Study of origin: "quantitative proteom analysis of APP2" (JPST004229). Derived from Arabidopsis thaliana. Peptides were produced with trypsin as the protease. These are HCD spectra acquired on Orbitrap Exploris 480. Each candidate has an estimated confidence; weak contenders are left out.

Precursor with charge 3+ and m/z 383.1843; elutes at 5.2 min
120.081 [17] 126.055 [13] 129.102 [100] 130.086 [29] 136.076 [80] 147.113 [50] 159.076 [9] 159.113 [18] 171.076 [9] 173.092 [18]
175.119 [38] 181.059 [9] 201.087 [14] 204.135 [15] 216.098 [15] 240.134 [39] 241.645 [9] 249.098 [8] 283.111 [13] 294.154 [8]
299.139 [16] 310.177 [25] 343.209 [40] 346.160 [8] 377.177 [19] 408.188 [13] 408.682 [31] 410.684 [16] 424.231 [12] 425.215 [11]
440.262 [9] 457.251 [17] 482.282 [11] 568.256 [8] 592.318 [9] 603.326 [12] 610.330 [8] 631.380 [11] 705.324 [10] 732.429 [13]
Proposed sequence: QSVQHEEYK
Reliability: confident, 99%
Modified residues: none; Explained intensity: 51%; Bond coverage: 5 of 8; Precursor neutral mass: 1146.531 Da; Residues the ladder does not order: Q1-S2, V3-Q4
Annotation: y1-H2O = 129.102; y1-NH3 = 130.086; imm(Y) = 136.076; y1 = 147.113; b2 = 216.098; y2 = 310.177; b6-H2O 2+ = 346.160; parent-H2O 3+ = 377.177; y6-H2O 2+ = 408.188; y6-NH3 2+ = 408.682; b7-H2O 2+ = 410.684; b4-H2O = 425.215; y4 = 568.256; y5 = 705.324